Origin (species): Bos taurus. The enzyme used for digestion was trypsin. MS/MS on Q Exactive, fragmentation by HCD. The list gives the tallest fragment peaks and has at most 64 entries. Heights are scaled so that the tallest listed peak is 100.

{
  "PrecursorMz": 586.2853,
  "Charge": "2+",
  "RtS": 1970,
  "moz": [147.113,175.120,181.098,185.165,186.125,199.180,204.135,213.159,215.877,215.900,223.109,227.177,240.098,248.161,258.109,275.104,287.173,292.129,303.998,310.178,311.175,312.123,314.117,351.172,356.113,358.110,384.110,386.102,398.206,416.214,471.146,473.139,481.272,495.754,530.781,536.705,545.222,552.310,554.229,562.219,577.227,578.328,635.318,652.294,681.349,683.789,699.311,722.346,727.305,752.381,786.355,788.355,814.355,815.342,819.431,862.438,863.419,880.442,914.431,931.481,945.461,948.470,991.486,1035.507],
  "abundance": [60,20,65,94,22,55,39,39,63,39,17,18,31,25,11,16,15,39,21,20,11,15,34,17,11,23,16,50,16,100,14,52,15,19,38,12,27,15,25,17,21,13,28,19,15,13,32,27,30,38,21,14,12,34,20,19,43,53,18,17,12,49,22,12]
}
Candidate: YQQAEELYK, probability 0.99
Mods: none; Backbone bonds with an ion: 6 of 8; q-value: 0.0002; From protein: Kinesin light chain 3 (KLC3, Q2TBQ9); Protein's organism: Bos taurus; Precursor neutral mass: 1170.556 Da; Order taken from the database: Y1-Q2, E6-L7
Matched peaks:
ion	m/z
y1	147.113
b2-NH3	275.104
b2	292.129
y2	310.178
y8-H2O 2+	495.754
y4	552.310
y5	681.349
y6	752.381
y7-H2O	862.438
y7-NH3	863.419
y7	880.442
y8-NH3	991.486